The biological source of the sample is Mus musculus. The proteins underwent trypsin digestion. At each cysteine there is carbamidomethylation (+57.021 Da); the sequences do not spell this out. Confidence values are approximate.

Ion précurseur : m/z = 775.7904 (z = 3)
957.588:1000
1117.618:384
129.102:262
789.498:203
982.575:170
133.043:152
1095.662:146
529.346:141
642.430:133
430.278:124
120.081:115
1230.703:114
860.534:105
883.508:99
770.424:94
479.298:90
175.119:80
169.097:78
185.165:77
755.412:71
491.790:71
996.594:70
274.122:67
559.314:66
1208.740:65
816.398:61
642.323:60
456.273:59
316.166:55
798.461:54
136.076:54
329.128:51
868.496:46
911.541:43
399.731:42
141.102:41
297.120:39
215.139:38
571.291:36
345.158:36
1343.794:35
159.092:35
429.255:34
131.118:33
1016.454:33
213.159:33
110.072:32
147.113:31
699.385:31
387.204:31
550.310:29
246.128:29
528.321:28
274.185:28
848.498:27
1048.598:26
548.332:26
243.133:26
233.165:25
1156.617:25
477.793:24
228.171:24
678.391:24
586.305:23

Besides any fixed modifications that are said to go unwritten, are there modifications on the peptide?
None.

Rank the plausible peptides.
1. LVKPSLCLALLCPAFLVGVVR | 0.99

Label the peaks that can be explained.
175.119 y1, 274.185 y2, 430.278 y4, 529.346 y5, 642.430 y6, 789.498 y7, 860.534 y8, 957.588 y9, 479.298 y9^2, 1117.618 y10, 559.314 y10^2, 1230.703 y11, 1343.794 y12, 213.159 b2, 798.461 b7, 399.731 b7^2, 911.541 b8, 456.273 b8^2, 982.575 b9, 491.790 b9^2, 1095.662 b10, 548.332 b10^2, 1208.740 b11, 1048.598 y19-NH3^2, 185.165 a2, 141.102 PA-CO internal, 169.097 PA internal, 228.171 VK internal, 246.128 LC-CO internal, 274.122 LC internal, 316.166 PAF internal, 329.128 CPA internal, 345.158 CLA internal, 387.204 LCL internal, 528.321 PAFLV internal, 571.291 PSLCL internal, 642.323 PSLCLA internal, 120.081 immonium F, 133.043 immonium C(cam)

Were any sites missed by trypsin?
Zero missed sites.

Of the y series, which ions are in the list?
y1, y2, y4, y5, y6, y7, y8, y9, y10, y11 and y12.